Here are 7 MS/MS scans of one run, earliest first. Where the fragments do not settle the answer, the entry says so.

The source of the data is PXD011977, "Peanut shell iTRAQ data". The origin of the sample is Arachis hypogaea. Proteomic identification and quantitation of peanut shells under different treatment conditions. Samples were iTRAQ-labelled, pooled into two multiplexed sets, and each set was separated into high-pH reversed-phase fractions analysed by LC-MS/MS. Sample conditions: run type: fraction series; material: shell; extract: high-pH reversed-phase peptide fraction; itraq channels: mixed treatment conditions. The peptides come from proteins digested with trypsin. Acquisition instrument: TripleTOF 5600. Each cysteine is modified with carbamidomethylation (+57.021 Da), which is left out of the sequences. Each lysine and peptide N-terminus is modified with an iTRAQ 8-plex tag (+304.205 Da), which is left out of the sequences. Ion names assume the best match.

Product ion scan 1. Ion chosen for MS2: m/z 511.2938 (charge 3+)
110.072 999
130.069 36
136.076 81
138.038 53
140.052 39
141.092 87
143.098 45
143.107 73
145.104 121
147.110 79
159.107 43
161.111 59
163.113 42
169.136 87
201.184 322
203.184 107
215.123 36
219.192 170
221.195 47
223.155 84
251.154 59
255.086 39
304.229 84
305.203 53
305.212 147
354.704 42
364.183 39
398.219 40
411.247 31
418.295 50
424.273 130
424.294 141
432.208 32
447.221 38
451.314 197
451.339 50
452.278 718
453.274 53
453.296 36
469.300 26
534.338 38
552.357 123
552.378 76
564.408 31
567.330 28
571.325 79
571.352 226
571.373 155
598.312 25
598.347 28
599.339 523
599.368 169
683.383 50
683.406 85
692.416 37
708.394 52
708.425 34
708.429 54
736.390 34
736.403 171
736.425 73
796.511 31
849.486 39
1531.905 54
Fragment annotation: nothing assigned
Possible identities: no confident match

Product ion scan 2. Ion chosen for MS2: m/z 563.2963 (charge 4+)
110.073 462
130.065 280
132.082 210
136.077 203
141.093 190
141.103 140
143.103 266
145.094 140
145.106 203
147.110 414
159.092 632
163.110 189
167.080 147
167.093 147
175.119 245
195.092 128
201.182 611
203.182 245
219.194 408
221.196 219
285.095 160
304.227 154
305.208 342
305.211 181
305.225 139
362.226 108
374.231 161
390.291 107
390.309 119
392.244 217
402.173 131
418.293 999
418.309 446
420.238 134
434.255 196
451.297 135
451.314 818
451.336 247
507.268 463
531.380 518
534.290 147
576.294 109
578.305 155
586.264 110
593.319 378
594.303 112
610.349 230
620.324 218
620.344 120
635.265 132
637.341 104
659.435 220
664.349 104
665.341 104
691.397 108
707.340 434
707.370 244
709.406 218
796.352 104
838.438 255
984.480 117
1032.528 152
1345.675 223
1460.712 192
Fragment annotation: {"110.073": "Imm-H", "175.119": "y1", "305.211": "intact tag", "392.244": "b1", "420.238": "y12(3+)", "507.268": "b2", "578.305": "b3", "593.319": "y6-17", "610.349": "y6", "620.324": "y18(3+)", "707.340": "b4", "707.370": "y14-17(2+)", "709.406": "y7", "838.438": "y8", "1032.528": "y10"}
Possible identities:
1) SDAEIATIIGHEVGHAVAR	95%
Chemical formula: C90[13C]7H160N29[15N]O31
Bonds covered: 10 of 18

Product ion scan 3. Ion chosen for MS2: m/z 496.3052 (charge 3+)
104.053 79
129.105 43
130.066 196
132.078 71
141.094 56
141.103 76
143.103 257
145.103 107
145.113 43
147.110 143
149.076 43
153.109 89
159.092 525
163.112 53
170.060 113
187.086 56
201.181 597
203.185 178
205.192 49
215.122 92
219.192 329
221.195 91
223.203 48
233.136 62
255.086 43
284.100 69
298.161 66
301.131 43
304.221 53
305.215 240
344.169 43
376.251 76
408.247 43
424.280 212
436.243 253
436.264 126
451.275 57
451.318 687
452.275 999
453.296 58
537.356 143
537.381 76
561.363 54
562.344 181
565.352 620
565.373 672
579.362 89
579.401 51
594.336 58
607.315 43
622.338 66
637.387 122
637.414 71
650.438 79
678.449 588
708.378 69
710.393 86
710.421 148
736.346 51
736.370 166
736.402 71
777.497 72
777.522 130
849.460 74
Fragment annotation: {"104.053": "Imm-M", "305.215": "intact tag", "424.280": "a1", "451.318": "y1", "452.275": "b1", "537.381": "a2", "562.344": "y2-17", "565.373": "b2", "678.449": "b3", "710.421": "y3", "777.522": "b4"}
Possible identities:
1) FLLVMQK	60%

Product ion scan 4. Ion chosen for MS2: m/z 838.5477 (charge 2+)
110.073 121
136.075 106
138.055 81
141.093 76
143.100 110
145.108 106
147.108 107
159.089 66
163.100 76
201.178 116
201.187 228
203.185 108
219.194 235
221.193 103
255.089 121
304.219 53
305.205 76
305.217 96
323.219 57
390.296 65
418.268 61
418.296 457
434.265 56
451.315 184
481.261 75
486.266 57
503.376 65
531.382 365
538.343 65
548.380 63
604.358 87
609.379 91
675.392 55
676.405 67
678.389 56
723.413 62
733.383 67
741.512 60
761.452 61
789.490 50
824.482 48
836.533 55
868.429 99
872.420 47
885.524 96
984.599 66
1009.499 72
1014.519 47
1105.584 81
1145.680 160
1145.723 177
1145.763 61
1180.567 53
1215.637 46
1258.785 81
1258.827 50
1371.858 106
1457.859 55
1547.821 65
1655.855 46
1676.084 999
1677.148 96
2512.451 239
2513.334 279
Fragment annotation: {"390.296": "a1", "418.296": "b1", "451.315": "y1", "503.376": "a2", "531.382": "b2", "538.343": "y2", "609.379": "y3", "723.413": "y4", "741.512": "b4", "1145.723": "y8", "1258.785": "y9", "1676.084": "parent"}
Possible identities:
1) LLPLVINASK	85%
Chemical formula: C64[13C]14H138N18[15N]2O19
Bonds covered: 7 of 9

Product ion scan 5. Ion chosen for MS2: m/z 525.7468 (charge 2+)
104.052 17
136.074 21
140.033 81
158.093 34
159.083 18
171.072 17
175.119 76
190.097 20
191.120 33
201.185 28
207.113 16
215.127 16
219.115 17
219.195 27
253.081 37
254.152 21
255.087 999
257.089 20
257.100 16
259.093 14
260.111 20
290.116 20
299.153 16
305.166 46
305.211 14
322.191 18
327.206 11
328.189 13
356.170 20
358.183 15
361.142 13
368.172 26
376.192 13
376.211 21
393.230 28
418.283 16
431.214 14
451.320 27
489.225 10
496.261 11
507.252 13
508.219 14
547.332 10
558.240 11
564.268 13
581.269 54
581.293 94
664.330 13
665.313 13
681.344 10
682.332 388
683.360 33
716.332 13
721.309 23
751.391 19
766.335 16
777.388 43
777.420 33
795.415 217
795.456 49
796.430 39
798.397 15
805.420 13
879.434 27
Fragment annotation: nothing assigned
Possible identities: not identified

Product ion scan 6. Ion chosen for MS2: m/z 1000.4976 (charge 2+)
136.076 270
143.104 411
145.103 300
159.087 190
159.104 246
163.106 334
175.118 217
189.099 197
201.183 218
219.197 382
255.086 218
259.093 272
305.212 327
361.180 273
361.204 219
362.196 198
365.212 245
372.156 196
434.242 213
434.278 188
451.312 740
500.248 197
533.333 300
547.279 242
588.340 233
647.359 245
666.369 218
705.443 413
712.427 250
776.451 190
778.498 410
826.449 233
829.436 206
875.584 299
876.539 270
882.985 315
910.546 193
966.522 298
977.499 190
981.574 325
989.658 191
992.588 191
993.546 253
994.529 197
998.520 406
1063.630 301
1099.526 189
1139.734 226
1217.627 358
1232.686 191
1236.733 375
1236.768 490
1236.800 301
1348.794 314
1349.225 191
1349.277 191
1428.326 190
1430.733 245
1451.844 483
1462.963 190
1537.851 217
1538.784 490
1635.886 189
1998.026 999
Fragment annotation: nothing assigned
Possible identities: unknown

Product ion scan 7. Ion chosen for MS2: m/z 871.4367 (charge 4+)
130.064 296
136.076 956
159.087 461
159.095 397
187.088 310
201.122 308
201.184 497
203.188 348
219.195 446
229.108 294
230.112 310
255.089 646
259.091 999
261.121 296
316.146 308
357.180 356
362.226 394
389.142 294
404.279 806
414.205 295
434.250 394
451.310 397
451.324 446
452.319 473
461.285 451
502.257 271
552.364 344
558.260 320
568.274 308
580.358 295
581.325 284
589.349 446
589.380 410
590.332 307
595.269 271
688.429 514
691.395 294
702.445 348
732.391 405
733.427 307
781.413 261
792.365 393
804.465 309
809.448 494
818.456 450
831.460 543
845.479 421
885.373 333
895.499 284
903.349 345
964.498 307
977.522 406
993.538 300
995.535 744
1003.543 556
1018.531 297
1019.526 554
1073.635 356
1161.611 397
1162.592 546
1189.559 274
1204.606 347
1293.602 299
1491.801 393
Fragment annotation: nothing assigned
Possible identities: no reliable match